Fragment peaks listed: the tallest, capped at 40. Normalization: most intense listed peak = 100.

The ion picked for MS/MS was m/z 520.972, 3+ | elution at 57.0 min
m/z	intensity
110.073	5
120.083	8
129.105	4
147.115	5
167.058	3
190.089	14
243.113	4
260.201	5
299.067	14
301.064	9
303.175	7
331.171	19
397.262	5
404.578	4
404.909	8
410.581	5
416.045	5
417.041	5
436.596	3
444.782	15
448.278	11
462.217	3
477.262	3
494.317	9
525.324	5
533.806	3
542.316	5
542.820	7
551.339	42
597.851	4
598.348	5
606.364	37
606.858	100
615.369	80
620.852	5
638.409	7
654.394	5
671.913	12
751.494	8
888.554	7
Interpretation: AFLQNVHLLQHLK, 0.99
Chemical formula: C73H117N21O17
Calculated mass: 1559.8936 Da
Residues the ladder does not order: A1-F2
Labelled peaks:
110.073	5	imm. H
120.083	8	imm. F
129.105	4	y(1)-H2O
147.115	5	y(1)
167.058	3	?
190.089	14	?
243.113	4	int QN
260.201	5	y(2)
299.067	14	?
301.064	9	?
303.175	7	?
331.171	19	?
397.262	5	y(3)
404.578	4	?
404.909	8	?
410.581	5	y(10)+++
416.045	5	?
417.041	5	?
436.596	3	?
444.782	15	y(7)++
448.278	11	y(11)+++
462.217	3	?
477.262	3	?
494.317	9	y(8)++
525.324	5	y(4)
533.806	3	?
542.316	5	?
542.820	7	y(9)-NH3++
551.339	42	y(9)++
597.851	4	?
598.348	5	?
606.364	37	?
606.858	100	y(10)-NH3++
615.369	80	y(10)++
620.852	5	?
638.409	7	y(5)
654.394	5	?
671.913	12	y(11)++
751.494	8	y(6)
888.554	7	y(7)

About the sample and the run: The origin of the sample is Homo sapiens. The sample was digested using trypsin. For these spectra the fragmentation method was HCD.